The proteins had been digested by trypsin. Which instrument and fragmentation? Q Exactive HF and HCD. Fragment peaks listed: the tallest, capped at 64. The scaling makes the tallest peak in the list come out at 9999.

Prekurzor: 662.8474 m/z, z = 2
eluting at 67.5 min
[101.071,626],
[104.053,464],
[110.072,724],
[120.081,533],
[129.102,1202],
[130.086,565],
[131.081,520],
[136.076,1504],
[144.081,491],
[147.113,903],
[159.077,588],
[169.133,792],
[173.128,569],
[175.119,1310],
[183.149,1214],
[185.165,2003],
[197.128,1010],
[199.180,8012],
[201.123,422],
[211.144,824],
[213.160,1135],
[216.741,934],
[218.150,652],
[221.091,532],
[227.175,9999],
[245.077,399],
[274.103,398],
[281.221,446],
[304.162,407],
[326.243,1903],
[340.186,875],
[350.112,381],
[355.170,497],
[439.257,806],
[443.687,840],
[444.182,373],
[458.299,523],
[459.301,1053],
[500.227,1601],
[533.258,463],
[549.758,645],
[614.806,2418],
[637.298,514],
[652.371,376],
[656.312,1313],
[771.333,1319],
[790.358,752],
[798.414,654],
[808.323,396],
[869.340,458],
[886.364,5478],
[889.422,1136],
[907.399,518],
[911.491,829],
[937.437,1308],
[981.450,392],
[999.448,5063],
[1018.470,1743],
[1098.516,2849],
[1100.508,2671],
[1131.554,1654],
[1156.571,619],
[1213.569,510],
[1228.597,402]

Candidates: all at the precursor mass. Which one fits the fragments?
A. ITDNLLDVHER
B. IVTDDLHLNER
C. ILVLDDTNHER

Answer: C, ILVLDDTNHER. Matches among the b and y ions: 2 for A, 3 for B and 12 for C.

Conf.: confident
Fragment ions:
110.072 → imm(H)
175.119 → y1
185.165 → int LV-CO
199.180 → a2
213.160 → int LV
227.175 → b2
304.162 → y2
326.243 → b3
443.687 → y7++
500.227 → y8++
549.758 → y9++
656.312 → y5
771.333 → y6
869.340 → y7-NH3
886.364 → y7
999.448 → y8
1098.516 → y9